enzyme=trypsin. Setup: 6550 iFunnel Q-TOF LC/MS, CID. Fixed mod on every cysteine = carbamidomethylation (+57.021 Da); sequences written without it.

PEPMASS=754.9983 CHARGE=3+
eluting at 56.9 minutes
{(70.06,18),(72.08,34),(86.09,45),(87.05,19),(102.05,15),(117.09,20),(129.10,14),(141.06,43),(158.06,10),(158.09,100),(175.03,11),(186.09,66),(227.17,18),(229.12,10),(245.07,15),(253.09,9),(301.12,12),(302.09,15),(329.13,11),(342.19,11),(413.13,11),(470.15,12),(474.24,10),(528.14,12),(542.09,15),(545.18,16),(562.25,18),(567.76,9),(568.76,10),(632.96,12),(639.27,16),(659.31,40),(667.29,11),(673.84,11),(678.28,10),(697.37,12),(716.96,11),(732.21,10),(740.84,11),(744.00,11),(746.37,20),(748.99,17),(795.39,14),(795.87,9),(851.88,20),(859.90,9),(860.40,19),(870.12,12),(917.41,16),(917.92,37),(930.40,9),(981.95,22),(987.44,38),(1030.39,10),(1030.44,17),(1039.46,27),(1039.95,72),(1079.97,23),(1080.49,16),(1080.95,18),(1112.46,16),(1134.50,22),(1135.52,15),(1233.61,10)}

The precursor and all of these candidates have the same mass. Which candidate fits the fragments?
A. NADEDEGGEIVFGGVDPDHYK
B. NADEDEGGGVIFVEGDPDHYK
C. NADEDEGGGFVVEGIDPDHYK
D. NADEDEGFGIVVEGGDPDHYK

Choose A, NADEDEGGEIVFGGVDPDHYK. Series b and y, matched ions: 14 for A, 8 for B, 8 for C and 8 for D.

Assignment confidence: confident
Matched peaks: 70.06 (imm(P)), 72.08 (imm(V)), 86.09 (imm(L/I)), 102.05 (imm(E)), 129.10 (y1-H2O+), 158.09 (a2+), 186.09 (b2+), 253.09 (int(DH)), 413.13 (b4-NH3+), 528.14 (b5-NH3+), 545.18 (b5+), 562.25 (y4+), 567.76 (y10++), 659.31 (y5+), 673.84 (y12++), 748.99 (precursor-H2O+++), 795.39 (y15++), 859.90 (y16++), 860.40 (y16++ M+1), 917.41 (y17++), 981.95 (y18++), 987.44 (y9+), 1030.39 (b10+), 1030.44 (y19-H2O++), 1039.46 (y19++), 1112.46 (b11-NH3+), 1134.50 (y10+), 1233.61 (y11+)